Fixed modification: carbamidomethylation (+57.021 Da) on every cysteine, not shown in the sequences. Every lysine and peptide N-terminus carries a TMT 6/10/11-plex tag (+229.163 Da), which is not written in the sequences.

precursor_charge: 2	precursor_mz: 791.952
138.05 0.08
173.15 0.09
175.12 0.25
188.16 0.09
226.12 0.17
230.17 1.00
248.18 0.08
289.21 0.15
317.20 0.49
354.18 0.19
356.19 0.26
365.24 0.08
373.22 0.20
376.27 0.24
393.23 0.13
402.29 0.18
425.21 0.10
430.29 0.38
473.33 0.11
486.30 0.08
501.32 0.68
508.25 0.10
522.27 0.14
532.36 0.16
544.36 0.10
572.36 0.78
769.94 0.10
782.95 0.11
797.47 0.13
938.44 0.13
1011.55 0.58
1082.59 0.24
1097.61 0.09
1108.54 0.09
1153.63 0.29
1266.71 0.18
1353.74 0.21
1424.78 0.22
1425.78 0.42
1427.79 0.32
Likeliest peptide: SLAAPQQATLPTR
Reliability: 0.90
Elemental formula: C66[13C]4H120N19[15N]O21
Monoisotopic mass: 1581.9041 Da
Explained intensity: 72%
Cleavages seen: 8 of 12
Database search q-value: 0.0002
Peak labels: 175.12 is y1+ | 373.22 is y3+ | 486.30 is y4+ | 1011.55 is y9+ | 1082.59 is y10+ | 1153.63 is y11+ | 1266.71 is y12+ | 317.20 is b1+ | 430.29 is b2+ | 501.32 is b3+ | 572.36 is b4+ | 797.47 is b6+ | 1097.61 is b9+ | 356.19 is y3-NH3+ | 289.21 is a1+ | 402.29 is a2+ | 473.33 is a3+ | 544.36 is a4+ | 782.95 is parent-H2O++ | 226.12 is int. PQ | 354.18 is int. PQQ | 425.21 is int. APQQ | 230.17 is intact tag

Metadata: In terms of species, the sample is from Mus musculus. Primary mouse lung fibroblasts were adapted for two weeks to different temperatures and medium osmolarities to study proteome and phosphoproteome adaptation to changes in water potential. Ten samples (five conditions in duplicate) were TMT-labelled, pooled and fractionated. Experimental condition: material: primary lung fibroblasts; tmt channels: control, hypoosmotic, hyperosmotic, low temperature, high temperature (duplicates) mixed in one run. The peptides result from digestion with trypsin. The instrument was Q Exactive, and the fragmentation method was HCD.